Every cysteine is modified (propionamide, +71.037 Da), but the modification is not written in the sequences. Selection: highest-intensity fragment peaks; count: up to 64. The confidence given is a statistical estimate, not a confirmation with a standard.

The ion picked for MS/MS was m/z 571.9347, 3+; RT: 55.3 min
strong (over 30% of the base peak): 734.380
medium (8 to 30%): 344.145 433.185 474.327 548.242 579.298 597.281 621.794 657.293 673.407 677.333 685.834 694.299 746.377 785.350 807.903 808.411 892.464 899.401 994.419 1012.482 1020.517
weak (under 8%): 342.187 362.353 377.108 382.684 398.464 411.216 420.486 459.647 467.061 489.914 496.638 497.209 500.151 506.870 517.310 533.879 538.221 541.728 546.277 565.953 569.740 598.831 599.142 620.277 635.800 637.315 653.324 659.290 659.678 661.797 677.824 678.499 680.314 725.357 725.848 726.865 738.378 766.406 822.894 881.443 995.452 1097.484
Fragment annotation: y5 657.293; y6 +Q 785.350; y7 +N 899.401; y8 +L 1012.482; y10++ +MV 621.794; y11++ +Q 685.834; b3 +DDL 344.145; y8-NH3 995.452
Top hit: DDLQMVLNQTEDHR (very likely, 90%)
Modified residues: none
Precursor mass error: +2.0 ppm
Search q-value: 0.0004
Protein match: V-type proton ATPase 116 kDa subunit a 1 (ATP6V0A1, Q93050)
Protein positions: 266-279
Protein's organism: Homo sapiens
Measured neutral mass: 1712.782 Da
Specificity: one end was not made by the enzyme

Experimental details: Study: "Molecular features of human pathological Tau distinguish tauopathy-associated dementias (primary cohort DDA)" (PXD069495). The analysed material came from Homo sapiens. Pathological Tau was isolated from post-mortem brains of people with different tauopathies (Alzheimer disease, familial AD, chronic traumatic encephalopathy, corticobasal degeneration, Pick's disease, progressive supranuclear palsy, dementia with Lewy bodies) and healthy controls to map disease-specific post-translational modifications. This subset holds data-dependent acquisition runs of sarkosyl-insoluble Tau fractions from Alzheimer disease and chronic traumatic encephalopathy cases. Recorded for this sample: material: cerebral cortex; clinical group: chronic traumatic encephalopathy; extract: sarkosyl-insoluble fraction. Digestion protease: trypsin. Measurements were performed with timsTOF Pro as the instrument.